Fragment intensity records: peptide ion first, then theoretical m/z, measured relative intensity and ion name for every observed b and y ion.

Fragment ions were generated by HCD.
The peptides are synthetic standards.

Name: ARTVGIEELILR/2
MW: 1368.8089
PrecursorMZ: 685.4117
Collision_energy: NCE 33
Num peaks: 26
175.119 946 y1
228.146 304 b2
288.203 128 y2
329.193 113 b3
364.208 21 b7^2+
401.287 90 y3
428.262 20 b4
428.730 158 b8^2+
485.272 154 b9^2+
485.283 154 b5
514.371 448 y4
541.814 26 b10^2+
598.356 111 b11^2+
598.367 111 b6
643.414 363 y5
649.893 37 y11^2+
727.410 245 b7
772.456 328 y6
856.452 756 b8
885.540 152 y7
942.562 999 y8
969.536 528 b9
1041.630 371 y9
1082.620 476 b10
1142.678 691 y10
1195.704 356 b11

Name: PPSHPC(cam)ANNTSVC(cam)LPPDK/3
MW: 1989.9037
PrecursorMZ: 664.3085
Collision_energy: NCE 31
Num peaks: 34
147.113 44 y1
195.113 7 b2
262.140 31 y2
282.145 15 b3
338.647 73 b6^2+
359.193 120 y3
365.184 18 y6^2+
374.166 49 b7^2+
414.718 15 y7^2+
419.204 239 b4
431.187 112 b8^2+
456.245 999 y4
488.209 210 b9^2+
538.733 110 b10^2+
569.329 98 y5
582.249 33 b11^2+
631.783 16 b12^2+
676.287 34 b6
711.798 23 b13^2+
729.360 254 y6
747.324 62 b7
786.861 31 y14^2+
828.428 165 y7
861.367 97 b8
915.460 235 y8
947.433 28 y17^2+
975.410 76 b9
1016.508 60 y9
1076.458 8 b10
1130.551 28 y10
1163.490 22 b11
1244.594 17 y11
1262.558 22 b12
1315.631 7 y12

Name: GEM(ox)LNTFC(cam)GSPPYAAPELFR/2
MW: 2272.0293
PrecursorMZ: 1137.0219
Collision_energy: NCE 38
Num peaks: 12
175.119 333 y1
187.071 187 b2
322.187 105 y2
334.107 303 b3
435.271 238 y3
661.367 688 y5
732.404 237 y6
803.441 227 y7
1063.557 276 y9
1160.610 999 y10
1304.663 185 y12
1464.694 258 y13

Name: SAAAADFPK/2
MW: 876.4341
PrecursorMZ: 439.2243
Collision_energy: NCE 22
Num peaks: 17
147.113 10 y1
159.076 542 b2
230.114 224 b3
244.166 86 y2
301.151 61 b4
324.671 17 y6^2+
360.190 152 y7^2+
372.188 15 b5
391.234 49 y3
395.708 44 y8^2+
487.215 4 b6
506.261 73 y4
577.298 341 y5
634.283 5 b7
648.335 458 y6
719.372 999 y7
790.409 37 y8

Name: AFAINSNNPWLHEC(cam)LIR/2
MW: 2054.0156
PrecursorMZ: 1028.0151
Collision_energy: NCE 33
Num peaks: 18
175.119 330 y1
219.113 357 b2
290.150 587 b3
401.287 44 y3
403.234 42 b4
561.318 193 y4
612.321 65 y9^2+
690.360 245 y5
826.902 52 y13^2+
827.419 838 y6
883.444 179 y14^2+
918.962 66 y15^2+
940.503 289 y7
1126.583 151 y8
1223.635 999 y9
1337.678 208 y10
1538.753 76 y12
1652.796 80 y13

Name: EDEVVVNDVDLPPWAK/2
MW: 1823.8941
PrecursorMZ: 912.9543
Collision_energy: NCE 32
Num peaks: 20
147.113 19 y1
218.150 38 y2
245.077 122 b2
374.119 344 b3
404.229 28 y3
473.188 232 b4
501.282 98 y4
572.256 117 b5
598.335 999 y5
671.325 21 b6
711.419 165 y6
826.446 70 y7
900.395 11 b8
925.514 48 y8
1040.541 59 y9
1114.490 4 b10
1154.584 158 y10
1253.652 177 y11
1352.721 96 y12
1451.789 15 y13

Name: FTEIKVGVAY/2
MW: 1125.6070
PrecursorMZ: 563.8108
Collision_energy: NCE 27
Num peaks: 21
182.081 662 y1
249.123 501 b2
253.118 408 y2
352.187 12 y3
378.166 183 b3
409.208 10 y4
437.755 15 b8^2+
439.753 24 y8^2+
473.274 35 b9^2+
490.277 54 y9^2+
491.250 65 b4
508.277 72 y5
619.345 28 b5
636.372 322 y6
718.413 63 b6
749.456 427 y7
775.435 68 b7
874.503 239 b8
878.498 999 y8
945.540 266 b9
979.546 332 y9

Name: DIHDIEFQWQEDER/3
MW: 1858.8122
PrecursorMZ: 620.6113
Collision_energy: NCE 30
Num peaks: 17
175.119 201 y1
229.118 36 b2
304.162 356 y2
366.177 174 b3
419.188 214 y3
431.688 47 y6^2+
435.703 27 b7^2+
481.204 295 b4
548.231 632 y4
592.772 81 b9^2+
594.288 328 b5
676.290 821 y5
723.331 999 b6
862.369 939 y6
870.399 341 b7
990.428 78 y7
998.458 423 b8

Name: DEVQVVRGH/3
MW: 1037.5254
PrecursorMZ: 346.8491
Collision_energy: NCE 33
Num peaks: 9
156.077 999 y1
213.098 84 y2
234.638 52 y4^2+
245.077 140 b2
284.172 62 y5^2+
369.199 70 y3
468.268 454 y4
567.336 360 y5
695.395 124 y6